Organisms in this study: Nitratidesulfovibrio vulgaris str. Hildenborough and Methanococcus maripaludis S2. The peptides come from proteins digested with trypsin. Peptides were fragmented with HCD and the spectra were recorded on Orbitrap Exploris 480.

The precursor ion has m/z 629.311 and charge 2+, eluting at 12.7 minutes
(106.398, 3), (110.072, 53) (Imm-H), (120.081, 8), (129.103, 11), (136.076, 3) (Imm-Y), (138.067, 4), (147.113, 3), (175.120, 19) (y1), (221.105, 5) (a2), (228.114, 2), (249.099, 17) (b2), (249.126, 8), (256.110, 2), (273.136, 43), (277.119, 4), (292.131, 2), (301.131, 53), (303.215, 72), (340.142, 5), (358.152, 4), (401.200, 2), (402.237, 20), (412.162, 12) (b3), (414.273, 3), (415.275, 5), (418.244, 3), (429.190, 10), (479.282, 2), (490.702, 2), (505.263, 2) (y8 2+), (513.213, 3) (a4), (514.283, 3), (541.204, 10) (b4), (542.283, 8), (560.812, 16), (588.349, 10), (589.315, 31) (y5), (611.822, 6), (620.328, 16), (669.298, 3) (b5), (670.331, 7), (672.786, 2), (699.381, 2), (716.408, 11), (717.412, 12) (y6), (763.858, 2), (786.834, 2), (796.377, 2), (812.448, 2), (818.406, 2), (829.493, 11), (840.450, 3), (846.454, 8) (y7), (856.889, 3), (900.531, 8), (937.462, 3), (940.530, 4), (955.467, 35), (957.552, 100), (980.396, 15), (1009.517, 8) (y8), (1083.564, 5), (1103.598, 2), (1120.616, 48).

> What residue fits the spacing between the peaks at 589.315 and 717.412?
The gap equals 128.097 and corresponds to lysine (K), which has a residue mass of 128.095.

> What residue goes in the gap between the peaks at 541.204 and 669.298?
Measured gap 128.094 versus residue mass 128.095: a match to lysine (K).

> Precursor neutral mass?
1256.607 Da, calculated as (m/z − 1.00728) × 2.

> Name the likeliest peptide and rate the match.
[Gln->pyro-Glu]-QHYEKPSVMR (confidence 99%)
Likely also present: HYGALQGLDKR/2 at m/z 629.34, with 301.131 b2, 303.215 y2, 358.152 b3, 418.244 y3, 429.190 b4, 588.349 y5, 670.331 b6, 716.408 y6, 829.493 y7, 900.531 y8, 955.467 b9, 957.552 y9, 1083.564 b10, 1120.616 y10